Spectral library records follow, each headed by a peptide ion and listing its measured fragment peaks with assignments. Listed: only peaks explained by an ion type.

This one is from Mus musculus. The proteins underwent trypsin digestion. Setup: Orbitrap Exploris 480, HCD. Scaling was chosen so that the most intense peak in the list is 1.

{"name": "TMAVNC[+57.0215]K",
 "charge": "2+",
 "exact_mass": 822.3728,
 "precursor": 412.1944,
 "masses": [205.100, 591.291, 307.143, 421.186, 520.255, 129.102, 233.095, 147.113, 404.158, 104.053, 275.081, 130.086, 722.333, 285.157, 289.134, 143.118, 574.265, 304.134, 175.090, 171.113, 503.233, 203.085, 445.188, 374.150, 247.087],
 "heights": [1.00, 0.97, 0.56, 0.53, 0.27, 0.27, 0.24, 0.23, 0.22, 0.16, 0.15, 0.14, 0.11, 0.10, 0.07, 0.07, 0.07, 0.06, 0.06, 0.05, 0.05, 0.05, 0.04, 0.04, 0.03],
 "label": ["a2", "y5", "y2", "y3", "y4", "y1-H2O", "b2", "y1", "y3-NH3", "imm M", "internal NC[+57.0215]", "y1-NH3", "y6", "internal AVN", "y2-H2O", "internal AV-CO", "y5-NH3", "b3", "internal MA-CO", "internal AV", "y4-NH3", "internal MA", "internal AVNC[+57.0215]", "internal VNC[+57.0215]", "internal NC[+57.0215]-CO"]}
Match confidence: 99%

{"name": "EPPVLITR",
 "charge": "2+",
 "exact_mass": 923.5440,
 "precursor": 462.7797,
 "masses": [698.456, 502.334, 169.134, 209.092, 389.251, 601.403, 276.166, 197.129, 199.108, 175.119, 349.733, 310.214, 259.140, 405.215, 398.258, 306.145, 102.055, 681.431, 423.295, 158.092, 227.103, 485.311, 680.446, 372.224, 199.180, 227.176],
 "heights": [1.00, 0.64, 0.61, 0.41, 0.29, 0.28, 0.26, 0.19, 0.16, 0.15, 0.12, 0.12, 0.08, 0.08, 0.06, 0.05, 0.04, 0.03, 0.03, 0.03, 0.03, 0.02, 0.02, 0.02, 0.01, 0.01],
 "label": ["y6", "y4", "internal PV-CO", "b2-H2O", "y3", "y5", "y2", "internal PV", "a2", "y1", "y6++", "internal PVL", "y2-NH3", "b4-H2O", "y7++", "b3-H2O", "a1", "y6-NH3", "internal PVLI", "y1-NH3", "b2", "y4-NH3", "y6-H2O", "y3-NH3", "internal LI-CO", "internal LI"]}
Match confidence: 99%